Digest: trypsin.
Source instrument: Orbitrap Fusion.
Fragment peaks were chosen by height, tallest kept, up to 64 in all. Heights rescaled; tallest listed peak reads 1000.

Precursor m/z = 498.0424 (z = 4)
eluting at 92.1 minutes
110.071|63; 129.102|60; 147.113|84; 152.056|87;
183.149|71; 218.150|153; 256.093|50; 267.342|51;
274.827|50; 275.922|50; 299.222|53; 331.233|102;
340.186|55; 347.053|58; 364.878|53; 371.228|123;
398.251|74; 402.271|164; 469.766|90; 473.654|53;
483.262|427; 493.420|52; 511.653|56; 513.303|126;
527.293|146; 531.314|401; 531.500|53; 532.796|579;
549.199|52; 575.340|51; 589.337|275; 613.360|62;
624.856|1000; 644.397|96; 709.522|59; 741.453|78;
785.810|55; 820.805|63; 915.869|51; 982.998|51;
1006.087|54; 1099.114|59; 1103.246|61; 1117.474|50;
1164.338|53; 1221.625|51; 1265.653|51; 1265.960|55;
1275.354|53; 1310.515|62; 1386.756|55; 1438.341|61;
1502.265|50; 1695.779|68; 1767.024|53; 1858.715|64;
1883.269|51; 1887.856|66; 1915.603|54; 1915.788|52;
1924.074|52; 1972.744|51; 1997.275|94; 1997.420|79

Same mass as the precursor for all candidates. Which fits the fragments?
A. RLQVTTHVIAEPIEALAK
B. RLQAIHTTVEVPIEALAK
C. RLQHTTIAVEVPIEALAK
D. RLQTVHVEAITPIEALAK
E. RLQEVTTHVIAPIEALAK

(E)

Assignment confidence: 99%
Matched peaks: 110.071 H immonium, 129.102 y1-H2O, 147.113 y1, 218.150 y2, 331.233 y3, 340.186 int PIE, 371.228 y7^2+, 398.251 b3, 402.271 y4, 483.262 b8^2+, 513.303 y5-H2O, 527.293 b4, 531.314 y5, 532.796 b9^2+, 589.337 b10^2+, 624.856 b11^2+, 644.397 y6, 741.453 y7